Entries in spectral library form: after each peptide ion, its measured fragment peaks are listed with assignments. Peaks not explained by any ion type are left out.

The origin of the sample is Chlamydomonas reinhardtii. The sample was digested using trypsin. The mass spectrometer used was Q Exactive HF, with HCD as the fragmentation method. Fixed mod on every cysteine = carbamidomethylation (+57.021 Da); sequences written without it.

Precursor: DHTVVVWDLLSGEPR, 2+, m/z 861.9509
159.092; 59 <imm(W)>
173.129; 46 <internal-TV-CO>
175.119; 251 <y1>
201.124; 73 <internal-TV>
225.098; 107 <a2>
235.083; 73 <b2-H2O>
239.114; 81 <internal-HT>
253.093; 999 <b2>
255.145; 156 <y2-NH3>
272.171; 440 <y2>
336.130; 372 <b3-H2O>
354.141; 296 <b3>
401.182; 73 <internal-VWD>
435.199; 170 <b4-H2O>
453.210; 92 <b4>
534.269; 52 <b5-H2O>
545.273; 50 <y5>
552.279; 71 <b5>
771.436; 220 <y7>
886.470; 43 <y8>
1072.548; 151 <y9>
1171.609; 224 <y10>
1270.677; 191 <y11>
1369.760; 115 <y12>
1470.797; 95 <y13>
Match probability: 99%

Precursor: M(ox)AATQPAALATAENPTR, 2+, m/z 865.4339
155.081; 286 <b2-CH4SO>
173.093; 72 <internal-AT>
175.119; 176 <y1>
191.085; 294 <a2>
219.080; 805 <b2>
226.119; 239 <b3-CH4SO>
240.134; 179 <internal-PAA>
244.091; 106 <internal-EN>
290.117; 369 <b3>
315.131; 84 <internal-AEN>
356.193; 145 <y3-NH3>
373.155; 170 <b4-H2O>
373.220; 109 <y3>
424.253; 81 <internal-PAALA>
470.232; 121 <y4-NH3>
487.263; 190 <y4>
788.391; 112 <y7>
859.422; 132 <y8>
972.513; 150 <y9>
1043.551; 74 <y10>
1211.642; 999 <y12>
1339.709; 71 <y13>
Match probability: 99%

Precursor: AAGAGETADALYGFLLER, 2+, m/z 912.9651
129.066; 234 <internal-AG>
136.076; 207 <imm(Y)>
143.081; 488 <b2>
158.093; 154 <y1-NH3>
175.119; 979 <y1>
186.088; 204 <internal-GAG>
187.071; 358 <internal-GE>
200.103; 999 <b3>
257.125; 140 <internal-AGAG>
258.108; 331 <internal-AGE>
270.107; 330 <internal-GET-H2O>
287.134; 241 <y2-NH3>
288.120; 213 <internal-GET>
304.163; 138 <y2>
318.181; 138 <internal-GFL>
368.159; 169 <internal-YGF>
734.419; 417 <y6>
897.480; 531 <y7>
1010.565; 288 <y8>
1081.605; 765 <y9>
1196.631; 384 <y10>
1267.666; 416 <y11>
1368.725; 425 <y12>
1554.778; 232 <y14>
Match probability: 99%